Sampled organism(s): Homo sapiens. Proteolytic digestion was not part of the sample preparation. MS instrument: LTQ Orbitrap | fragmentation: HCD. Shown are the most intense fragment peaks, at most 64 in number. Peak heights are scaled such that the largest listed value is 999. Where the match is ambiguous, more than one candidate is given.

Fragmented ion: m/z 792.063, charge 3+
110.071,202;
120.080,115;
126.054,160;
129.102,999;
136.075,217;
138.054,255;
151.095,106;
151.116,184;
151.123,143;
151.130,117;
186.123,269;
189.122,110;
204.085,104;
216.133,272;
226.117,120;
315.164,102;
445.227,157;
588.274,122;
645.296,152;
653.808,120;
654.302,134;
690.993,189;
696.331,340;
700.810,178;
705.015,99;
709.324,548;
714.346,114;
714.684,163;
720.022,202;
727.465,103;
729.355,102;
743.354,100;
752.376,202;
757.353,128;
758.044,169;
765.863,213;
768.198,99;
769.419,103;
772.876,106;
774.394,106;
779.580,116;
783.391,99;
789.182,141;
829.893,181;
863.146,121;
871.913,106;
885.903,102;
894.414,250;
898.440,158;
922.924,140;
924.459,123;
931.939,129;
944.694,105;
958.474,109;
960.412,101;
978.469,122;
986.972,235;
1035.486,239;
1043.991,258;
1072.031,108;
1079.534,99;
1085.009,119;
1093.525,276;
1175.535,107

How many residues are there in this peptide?
21 residues in total.

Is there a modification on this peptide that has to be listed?
Modifications to report: none.

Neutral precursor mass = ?
Neutral mass: 2373.167 Da; formula: (m/z − 1.00728) × 3.

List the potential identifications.
SKENPRNFSDNQLQEGKNVIG [high]

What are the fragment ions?
189.122 -> y(2) +IG; 958.474 -> y(17)++; 216.133 -> b(2) +SK; 1175.535 -> b(10); 588.274 -> b(10)++; 645.296 -> b(11)++ +N; 709.324 -> b(12)++ +Q; 765.863 -> b(13)++ +L; 829.893 -> b(14)++ +Q; 894.414 -> b(15)++ +E; 922.924 -> b(16)++ +G; 986.972 -> b(17)++ +K; 1043.991 -> b(18)++ +N; 1093.525 -> b(19)++ +V; 700.810 -> b(12)-NH3++; 757.353 -> b(13)-NH3++; 885.903 -> b(15)-NH3++; 978.469 -> b(17)-NH3++; 1035.486 -> b(18)-NH3++; 1085.009 -> b(19)-NH3++; 315.164 -> int(EGK); 120.080 -> imm F

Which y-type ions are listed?
y2 and y17.

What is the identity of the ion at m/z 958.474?
The ion at m/z 958.474 is y(17)++, corresponding to the last 17 residues (PRNFSDNQLQEGKNVIG), charge 2+.